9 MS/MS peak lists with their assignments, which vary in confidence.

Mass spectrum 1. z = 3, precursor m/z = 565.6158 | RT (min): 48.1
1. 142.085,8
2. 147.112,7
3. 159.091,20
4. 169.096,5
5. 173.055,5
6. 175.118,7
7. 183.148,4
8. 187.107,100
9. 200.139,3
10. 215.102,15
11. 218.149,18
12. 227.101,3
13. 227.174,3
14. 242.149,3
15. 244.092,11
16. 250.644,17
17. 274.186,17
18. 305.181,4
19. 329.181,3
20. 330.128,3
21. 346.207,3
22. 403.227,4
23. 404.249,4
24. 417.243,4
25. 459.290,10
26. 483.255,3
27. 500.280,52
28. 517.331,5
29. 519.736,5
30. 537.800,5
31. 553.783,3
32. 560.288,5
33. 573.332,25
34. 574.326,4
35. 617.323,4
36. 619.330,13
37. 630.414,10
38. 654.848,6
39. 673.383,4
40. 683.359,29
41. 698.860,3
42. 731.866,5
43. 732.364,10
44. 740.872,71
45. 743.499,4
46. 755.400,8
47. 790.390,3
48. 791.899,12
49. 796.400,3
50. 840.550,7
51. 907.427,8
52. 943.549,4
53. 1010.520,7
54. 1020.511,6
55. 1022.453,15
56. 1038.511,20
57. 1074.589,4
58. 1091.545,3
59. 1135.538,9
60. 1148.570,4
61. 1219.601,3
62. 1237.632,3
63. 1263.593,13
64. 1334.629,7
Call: DVDGAFM(+15.99)NK(+14.02)VELQAK - 55%; alternatively DVDGAFM(+15.99)NKVE(+14.02)LQAK - 30%
The peaks do not settle the modification site.
What each peak is under the best match:
187.107 → a2
740.872 → y13^2+
683.359 → y12^2+
218.149 → y2
215.102 → b2
619.330 → y10^2+
244.092 → int. DGA
732.364 → y13-NH3^2+
459.290 → y4
147.112 → y1
654.848 → y11^2+
731.866 → y13-H2O^2+
173.055 → int. DG
943.549 → y8
329.181 → y3-NH3
200.139 → y2-H2O
242.149 → int. LQ
346.207 → y3
330.128 → b3

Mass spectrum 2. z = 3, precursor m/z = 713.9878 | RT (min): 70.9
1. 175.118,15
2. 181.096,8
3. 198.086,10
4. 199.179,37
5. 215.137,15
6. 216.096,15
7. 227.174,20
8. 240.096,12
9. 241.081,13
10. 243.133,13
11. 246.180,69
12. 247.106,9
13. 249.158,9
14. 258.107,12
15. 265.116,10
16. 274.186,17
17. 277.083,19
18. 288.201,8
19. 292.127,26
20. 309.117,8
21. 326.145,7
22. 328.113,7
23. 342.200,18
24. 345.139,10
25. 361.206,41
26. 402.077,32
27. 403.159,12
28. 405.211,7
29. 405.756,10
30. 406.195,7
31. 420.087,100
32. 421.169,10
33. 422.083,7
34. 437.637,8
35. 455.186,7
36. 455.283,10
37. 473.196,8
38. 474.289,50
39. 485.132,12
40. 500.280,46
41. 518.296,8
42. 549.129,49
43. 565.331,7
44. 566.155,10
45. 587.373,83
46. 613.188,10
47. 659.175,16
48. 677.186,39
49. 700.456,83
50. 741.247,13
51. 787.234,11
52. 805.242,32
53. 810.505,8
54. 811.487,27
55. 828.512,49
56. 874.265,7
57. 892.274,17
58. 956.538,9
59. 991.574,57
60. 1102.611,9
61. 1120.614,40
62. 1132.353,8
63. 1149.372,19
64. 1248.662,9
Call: C(+39.99)EM(+15.99)EQQSQEYQILLDVK - 75%
What each peak is:
420.087 → b3
587.373 → y5
700.456 → y6
246.180 → y2
991.574 → y8
474.289 → y4
549.129 → b4
828.512 → y7
361.206 → y3
1120.614 → y9
677.186 → b5
199.179 → int. IL-CO
805.242 → b6
402.077 → b3-H2O
811.487 → y7-NH3
292.127 → int. YQ
227.174 → int. IL
277.083 → int. EM(+15.99)
1149.372 → b9
342.200 → int. LLD
892.274 → b7
659.175 → b5-H2O
216.096 → int. QS
741.247 → b6-CH4SO
258.107 → int. EQ
240.096 → int. EQ-H2O
485.132 → b4-CH4SO
403.159 → int. QEY-H2O
787.234 → b6-H2O
198.086 → int. QS-H2O
405.756 → y7-H2O^2+
455.283 → int. ILLD
421.169 → int. QEY
345.139 → int. SQE
613.188 → b5-CH4SO
1102.611 → y9-H2O
810.505 → y7-H2O
518.296 → int. YQIL
473.196 → int. EQQS
1132.353 → b9-NH3
874.265 → b7-H2O
405.211 → int. YQI

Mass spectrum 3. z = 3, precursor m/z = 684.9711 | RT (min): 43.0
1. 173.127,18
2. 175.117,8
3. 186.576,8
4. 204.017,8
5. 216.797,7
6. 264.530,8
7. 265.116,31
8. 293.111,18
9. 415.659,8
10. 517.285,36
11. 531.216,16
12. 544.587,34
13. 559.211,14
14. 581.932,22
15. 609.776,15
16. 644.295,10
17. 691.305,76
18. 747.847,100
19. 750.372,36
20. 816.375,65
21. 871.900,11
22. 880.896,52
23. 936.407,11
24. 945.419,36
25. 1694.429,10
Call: YEEHLYERDEGDK(+27.99)WR - 85%
What each peak is:
747.847 → y11^2+
691.305 → y10^2+
816.375 → y12^2+
880.896 → y13^2+
945.419 → y14^2+
517.285 → y3
544.587 → y12^3+
265.116 → a2
293.111 → b2
531.216 → a4
609.776 → y9^2+
559.211 → b4
936.407 → y14-H2O^2+
175.117 → y1

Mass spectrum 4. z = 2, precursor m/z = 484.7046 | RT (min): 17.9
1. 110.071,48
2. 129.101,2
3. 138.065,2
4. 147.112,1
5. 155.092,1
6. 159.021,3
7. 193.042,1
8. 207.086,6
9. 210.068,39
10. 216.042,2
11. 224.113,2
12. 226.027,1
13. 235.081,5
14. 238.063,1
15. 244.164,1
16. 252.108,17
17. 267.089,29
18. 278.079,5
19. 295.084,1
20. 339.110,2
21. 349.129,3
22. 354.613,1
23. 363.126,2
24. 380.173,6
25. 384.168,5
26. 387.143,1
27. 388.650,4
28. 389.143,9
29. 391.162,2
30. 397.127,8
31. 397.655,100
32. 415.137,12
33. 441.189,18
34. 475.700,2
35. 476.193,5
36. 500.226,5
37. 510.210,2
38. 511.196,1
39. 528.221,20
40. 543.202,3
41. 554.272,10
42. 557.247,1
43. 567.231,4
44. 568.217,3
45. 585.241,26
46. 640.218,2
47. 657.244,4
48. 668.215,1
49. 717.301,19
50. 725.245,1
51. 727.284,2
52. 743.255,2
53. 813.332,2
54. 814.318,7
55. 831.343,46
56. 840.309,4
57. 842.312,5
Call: HNM(+31.99)FTMR - 65%; alternatively NHM(+31.99)FTMR - 10%
These differ by one swap of neighbours.
What each peak is under the best match:
110.071 → imm. H
831.343 → y6
717.301 → y5
252.108 → b2
415.137 → b3
554.272 → y4
397.127 → b3-H2O
814.318 → y6-NH3
278.079 → int. NM(+31.99)
476.193 → parent-NH3^2+
235.081 → b2-NH3
475.700 → parent-H2O^2+
224.113 → a2
813.332 → y6-H2O
387.143 → a3

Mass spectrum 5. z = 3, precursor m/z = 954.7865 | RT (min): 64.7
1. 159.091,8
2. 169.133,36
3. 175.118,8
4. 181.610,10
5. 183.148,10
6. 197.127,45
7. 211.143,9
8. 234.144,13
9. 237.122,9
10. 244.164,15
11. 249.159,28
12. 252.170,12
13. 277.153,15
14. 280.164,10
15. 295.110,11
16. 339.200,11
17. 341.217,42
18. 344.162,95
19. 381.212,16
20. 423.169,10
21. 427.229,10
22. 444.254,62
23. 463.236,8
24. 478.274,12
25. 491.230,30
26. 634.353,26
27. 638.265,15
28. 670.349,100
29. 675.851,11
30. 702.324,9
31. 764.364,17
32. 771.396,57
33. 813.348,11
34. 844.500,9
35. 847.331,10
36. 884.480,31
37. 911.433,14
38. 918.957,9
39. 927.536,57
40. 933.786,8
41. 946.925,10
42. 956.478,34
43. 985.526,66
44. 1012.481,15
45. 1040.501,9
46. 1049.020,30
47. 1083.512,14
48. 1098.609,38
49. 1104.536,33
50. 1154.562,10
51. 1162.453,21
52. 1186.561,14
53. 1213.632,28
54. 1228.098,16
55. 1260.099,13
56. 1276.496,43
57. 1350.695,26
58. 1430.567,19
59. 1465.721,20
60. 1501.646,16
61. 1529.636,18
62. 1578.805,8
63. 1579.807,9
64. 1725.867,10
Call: (+27.99)-ALMFM(+15.99)QWGQFLDHDITLTPEPATR - 85%
What each peak is:
670.349 → y6
344.162 → b3
985.526 → y9
444.254 → y4
771.396 → y7
1098.609 → y10
1104.536 → y19-NH3^2+
884.480 → y8
491.230 → b4
1049.020 → y18^2+
1213.632 → y11
1350.695 → y12
1465.721 → y13
1228.098 → y21-CH4SO^2+
638.265 → b5
1186.561 → y20^2+
1260.099 → y21^2+
295.110 → int. FM(+15.99)
675.851 → y12^2+
1725.867 → y15
423.169 → int. FM(+15.99)Q
1154.562 → y20-CH4SO^2+
427.229 → y4-NH3
918.957 → y16-NH3^2+
1040.501 → y18-NH3^2+
702.324 → b6-CH4SO
1579.807 → y14 M+1
175.118 → y1
1578.805 → y14
159.091 → imm. W
463.236 → a4

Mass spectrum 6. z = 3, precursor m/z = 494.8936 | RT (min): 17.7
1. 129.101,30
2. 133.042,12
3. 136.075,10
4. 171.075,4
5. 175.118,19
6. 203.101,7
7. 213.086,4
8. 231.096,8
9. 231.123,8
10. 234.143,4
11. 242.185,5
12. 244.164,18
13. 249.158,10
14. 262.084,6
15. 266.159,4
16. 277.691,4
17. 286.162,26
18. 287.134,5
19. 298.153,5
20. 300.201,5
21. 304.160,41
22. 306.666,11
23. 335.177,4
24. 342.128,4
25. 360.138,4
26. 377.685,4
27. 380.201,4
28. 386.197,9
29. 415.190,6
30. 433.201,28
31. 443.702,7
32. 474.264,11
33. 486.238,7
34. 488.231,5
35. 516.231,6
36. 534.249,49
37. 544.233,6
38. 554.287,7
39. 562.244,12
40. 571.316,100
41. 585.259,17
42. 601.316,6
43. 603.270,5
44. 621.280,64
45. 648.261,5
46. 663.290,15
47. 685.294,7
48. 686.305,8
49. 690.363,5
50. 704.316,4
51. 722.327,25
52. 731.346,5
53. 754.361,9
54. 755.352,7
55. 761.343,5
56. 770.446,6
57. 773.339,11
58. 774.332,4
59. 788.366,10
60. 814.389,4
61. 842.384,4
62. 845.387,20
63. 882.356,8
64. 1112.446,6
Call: IKETEC(+57.02)TSTQ(+0.98)ER - 99%
What each peak is:
621.280 → y5
534.249 → y4
304.160 → y2
433.201 → y3
722.327 → y6
175.118 → y1
133.042 → imm. C(cam)
882.356 → y7
685.294 → y11^2+
415.190 → y3-H2O
1112.446 → y9
601.316 → b5
603.270 → y5-H2O
242.185 → b2
761.343 → b6
287.134 → y2-NH3
488.231 → int. KETE
704.316 → y6-H2O
342.128 → int. ETE-H2O
360.138 → int. ETE

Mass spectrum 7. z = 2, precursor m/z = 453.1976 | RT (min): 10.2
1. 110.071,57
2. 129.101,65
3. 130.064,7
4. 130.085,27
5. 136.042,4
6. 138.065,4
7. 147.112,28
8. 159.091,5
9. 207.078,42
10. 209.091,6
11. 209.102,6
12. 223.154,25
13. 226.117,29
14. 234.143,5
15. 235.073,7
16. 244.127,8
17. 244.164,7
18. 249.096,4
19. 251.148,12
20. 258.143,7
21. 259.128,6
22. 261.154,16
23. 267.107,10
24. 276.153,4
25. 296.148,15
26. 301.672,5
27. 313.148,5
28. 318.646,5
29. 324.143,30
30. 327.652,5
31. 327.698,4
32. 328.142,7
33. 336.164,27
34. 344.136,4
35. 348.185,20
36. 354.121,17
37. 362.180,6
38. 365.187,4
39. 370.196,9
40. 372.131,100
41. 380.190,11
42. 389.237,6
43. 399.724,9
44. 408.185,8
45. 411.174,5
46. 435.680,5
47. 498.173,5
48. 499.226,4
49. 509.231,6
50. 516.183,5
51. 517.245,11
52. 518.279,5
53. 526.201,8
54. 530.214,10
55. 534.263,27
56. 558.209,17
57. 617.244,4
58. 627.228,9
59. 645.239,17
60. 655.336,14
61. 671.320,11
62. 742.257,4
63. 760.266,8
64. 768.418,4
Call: M(+31.99)AHWSNK - 90%
What each peak is:
372.131 → b3
129.101 → y1-H2O
110.071 → imm. H
207.078 → a2
324.143 → int. HW
147.112 → y1
130.085 → y1-NH3
336.164 → y5^2+
534.263 → y4
348.185 → y3
558.209 → b4
645.239 → b5
354.121 → b3-H2O
261.154 → y2
296.148 → int. HW-CO
671.320 → y5
530.214 → a4
627.228 → b5-H2O
244.127 → y2-NH3
235.073 → b2
209.102 → int. AH
411.174 → int. HWS
327.652 → y5-NH3^2+
159.091 → imm. W
344.136 → a3
136.042 → a1
742.257 → b6-NH3
617.244 → a5

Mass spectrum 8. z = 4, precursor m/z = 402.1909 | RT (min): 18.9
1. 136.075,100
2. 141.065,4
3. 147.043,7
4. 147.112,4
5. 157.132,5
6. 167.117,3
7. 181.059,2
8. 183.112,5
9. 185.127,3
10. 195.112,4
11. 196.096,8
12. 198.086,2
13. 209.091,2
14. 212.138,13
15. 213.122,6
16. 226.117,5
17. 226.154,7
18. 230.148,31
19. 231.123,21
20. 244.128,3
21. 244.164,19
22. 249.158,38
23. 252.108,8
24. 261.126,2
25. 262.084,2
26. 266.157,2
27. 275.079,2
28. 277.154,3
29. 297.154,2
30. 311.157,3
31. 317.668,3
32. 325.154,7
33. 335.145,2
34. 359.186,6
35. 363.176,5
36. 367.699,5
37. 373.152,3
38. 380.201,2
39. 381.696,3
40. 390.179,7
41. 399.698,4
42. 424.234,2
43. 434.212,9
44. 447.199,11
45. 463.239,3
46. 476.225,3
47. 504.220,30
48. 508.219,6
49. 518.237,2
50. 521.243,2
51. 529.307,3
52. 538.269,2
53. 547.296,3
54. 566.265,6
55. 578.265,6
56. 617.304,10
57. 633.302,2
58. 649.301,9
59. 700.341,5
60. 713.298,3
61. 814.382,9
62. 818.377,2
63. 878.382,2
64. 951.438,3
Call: YIADKHNM(+15.99)VGGC(+57.02)PK - 75%
What each peak is:
136.075 → imm. Y
249.158 → a2
244.164 → y2
617.304 → y6
814.382 → y8-CH4SO
226.154 → y2-H2O
508.219 → y9^2+
700.341 → y7-CH4SO
147.112 → y1
951.438 → y9-CH4SO
476.225 → y9-CH4SO^2+
277.154 → b2
518.237 → y5
275.079 → int. GGC(+57.02)
380.201 → int. KHN
878.382 → y8

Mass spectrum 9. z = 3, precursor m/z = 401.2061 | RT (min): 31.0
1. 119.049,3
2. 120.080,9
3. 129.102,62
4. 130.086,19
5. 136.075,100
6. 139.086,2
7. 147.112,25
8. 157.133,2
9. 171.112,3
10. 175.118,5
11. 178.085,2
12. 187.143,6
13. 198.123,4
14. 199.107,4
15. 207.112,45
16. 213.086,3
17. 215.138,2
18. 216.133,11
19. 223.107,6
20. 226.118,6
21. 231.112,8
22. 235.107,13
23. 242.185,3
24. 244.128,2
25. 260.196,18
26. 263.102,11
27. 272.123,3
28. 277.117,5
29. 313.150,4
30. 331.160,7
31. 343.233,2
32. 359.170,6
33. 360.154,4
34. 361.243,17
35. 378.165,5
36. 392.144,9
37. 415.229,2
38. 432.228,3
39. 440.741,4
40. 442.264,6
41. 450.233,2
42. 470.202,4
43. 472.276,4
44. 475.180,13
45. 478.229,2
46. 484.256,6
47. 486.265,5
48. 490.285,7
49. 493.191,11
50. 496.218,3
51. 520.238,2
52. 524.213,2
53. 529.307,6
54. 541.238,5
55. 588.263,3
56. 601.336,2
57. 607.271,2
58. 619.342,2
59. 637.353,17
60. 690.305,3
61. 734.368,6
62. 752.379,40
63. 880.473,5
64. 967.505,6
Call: AYSKDFETLK - 99%
What each peak is:
136.075 → imm. Y
129.102 → y1-H2O
207.112 → a2
752.379 → y6
147.112 → y1
130.086 → y1-NH3
260.196 → y2
361.243 → y3
637.353 → y5
235.107 → b2
216.133 → int. SK
263.102 → int. DF
493.191 → int. DFET
392.144 → int. DFE
120.080 → imm. F
490.285 → y4
331.160 → int. SKD
734.368 → y6-H2O
187.143 → int. TL-CO
967.505 → y8
484.256 → y8^2+
378.165 → int. FET
880.473 → y7
277.117 → int. FE
440.741 → y7^2+
360.154 → int. FET-H2O
472.276 → y4-H2O
198.123 → int. SK-H2O
313.150 → int. SKD-H2O
242.185 → y2-H2O
215.138 → int. TL
244.128 → int. KD
450.233 → b4
478.229 → int. SKDF
619.342 → y5-H2O
520.238 → int. KDFE
343.233 → y3-H2O

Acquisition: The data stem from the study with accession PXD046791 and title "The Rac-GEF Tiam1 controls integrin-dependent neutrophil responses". Taxonomy: Mus musculus. Sample details: material: neutrophils; treatment: fMLP; bait GST-Rac1-G15A; extract: GST-Rac1-G15A pull-down, high-pH reversed-phase fractions. Cleaved with trypsin. Tandem mass spectra were obtained on Orbitrap Fusion Lumos by means of HCD fragmentation.